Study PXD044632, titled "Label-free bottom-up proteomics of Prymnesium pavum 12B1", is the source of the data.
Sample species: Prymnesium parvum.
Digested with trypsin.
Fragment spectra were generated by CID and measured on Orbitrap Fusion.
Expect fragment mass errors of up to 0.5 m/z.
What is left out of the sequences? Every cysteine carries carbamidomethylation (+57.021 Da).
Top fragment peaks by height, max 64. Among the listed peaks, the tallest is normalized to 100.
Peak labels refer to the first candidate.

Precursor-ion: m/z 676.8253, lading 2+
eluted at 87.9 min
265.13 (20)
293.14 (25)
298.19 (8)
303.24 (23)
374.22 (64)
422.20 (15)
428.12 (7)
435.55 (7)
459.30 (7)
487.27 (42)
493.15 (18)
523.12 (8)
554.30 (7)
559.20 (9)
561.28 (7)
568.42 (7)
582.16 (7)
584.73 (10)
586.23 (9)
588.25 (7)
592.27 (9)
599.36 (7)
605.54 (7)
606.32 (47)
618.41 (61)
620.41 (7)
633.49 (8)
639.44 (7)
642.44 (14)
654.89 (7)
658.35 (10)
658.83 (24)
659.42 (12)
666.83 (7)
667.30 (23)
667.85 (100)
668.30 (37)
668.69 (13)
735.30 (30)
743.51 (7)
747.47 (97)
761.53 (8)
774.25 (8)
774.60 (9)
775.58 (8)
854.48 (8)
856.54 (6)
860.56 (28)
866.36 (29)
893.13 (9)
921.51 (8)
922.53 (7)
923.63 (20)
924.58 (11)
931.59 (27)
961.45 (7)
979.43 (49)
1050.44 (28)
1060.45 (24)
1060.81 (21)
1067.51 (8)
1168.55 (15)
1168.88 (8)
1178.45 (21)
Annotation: 303.24 = y2+ +QR, 374.22 = y3+ +A, 487.27 = y4+ +L, 618.41 = y5+ +M, 747.47 = y6+ +E, 860.56 = y7+ +L, 931.59 = y8+ +A, 1060.45 = y9+ +E, 293.14 = b2+ +YE, 422.20 = b3+ +E, 493.15 = b4+ +A, 606.32 = b5+ +L, 735.30 = b6+ +E, 866.36 = b7+ +M, 979.43 = b8+ +L, 1050.44 = b9+ +A, 1178.45 = b10+ +Q, 588.25 = b5-H2O+, 961.45 = b8-H2O+, 265.13 = a2+, 667.85 = prec-H2O++
Leading candidate: YEEALEMLAQR
Estimated probability: 99%
Mods: none; Molecular formula: C58H93N15O20S; Theoretical neutral mass: 1351.6442 Da; Intensity explained: 63%; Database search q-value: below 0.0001; Protein: Uncharacterized protein (AB1Y20_013463, A0AB34IIB7); Residues: 189-199